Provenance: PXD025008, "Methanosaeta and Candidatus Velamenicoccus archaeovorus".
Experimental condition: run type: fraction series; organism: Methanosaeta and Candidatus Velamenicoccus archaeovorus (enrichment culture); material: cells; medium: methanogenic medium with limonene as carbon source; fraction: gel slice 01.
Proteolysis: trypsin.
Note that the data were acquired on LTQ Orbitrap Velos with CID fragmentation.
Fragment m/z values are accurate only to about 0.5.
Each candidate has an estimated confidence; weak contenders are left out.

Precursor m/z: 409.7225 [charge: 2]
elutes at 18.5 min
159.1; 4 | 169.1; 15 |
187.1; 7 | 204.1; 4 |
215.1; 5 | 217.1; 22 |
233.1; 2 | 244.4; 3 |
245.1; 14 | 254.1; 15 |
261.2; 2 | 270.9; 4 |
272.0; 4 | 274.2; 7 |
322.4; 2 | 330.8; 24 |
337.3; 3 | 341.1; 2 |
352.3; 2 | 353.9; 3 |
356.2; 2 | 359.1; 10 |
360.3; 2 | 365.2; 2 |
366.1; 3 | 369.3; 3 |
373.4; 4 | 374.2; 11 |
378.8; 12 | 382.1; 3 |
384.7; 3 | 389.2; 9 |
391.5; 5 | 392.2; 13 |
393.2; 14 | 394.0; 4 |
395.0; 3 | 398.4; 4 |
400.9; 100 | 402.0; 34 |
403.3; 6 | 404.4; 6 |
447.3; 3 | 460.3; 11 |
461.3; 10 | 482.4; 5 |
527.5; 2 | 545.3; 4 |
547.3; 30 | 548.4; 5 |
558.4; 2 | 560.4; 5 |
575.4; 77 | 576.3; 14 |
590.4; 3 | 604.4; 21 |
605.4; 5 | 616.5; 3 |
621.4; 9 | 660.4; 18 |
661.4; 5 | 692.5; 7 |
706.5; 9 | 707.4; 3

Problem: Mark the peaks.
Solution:
| m/z | ion |
|---|---|
| 274.2 | y2 +VR |
| 389.2 | y3 +D |
| 460.3 | y4 +A |
| 547.3 | y5 +S |
| 660.4 | y6 +L |
| 330.8 | y6^2 |
| 374.2 | y7^2 +S |
| 159.1 | b2 +AS |
| 359.1 | b4 +LS |
| 545.3 | b6 +AD |
| 254.1 | b3-18 |
| 341.1 | b4-18 |
| 400.9 | precursor-18^2 |
| 360.3 | b4 iso1 |
| 548.4 | y5 iso1 |
| 661.4 | y6 iso1 |

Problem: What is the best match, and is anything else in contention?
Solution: {"ASLSADVR": "almost certain"}

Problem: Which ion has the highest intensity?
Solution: m/z 400.9 is labelled precursor-18^2, which refers to the whole peptide after loss of water.

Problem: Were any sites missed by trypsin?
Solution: None.

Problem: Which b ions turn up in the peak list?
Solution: b2, b4 and b6.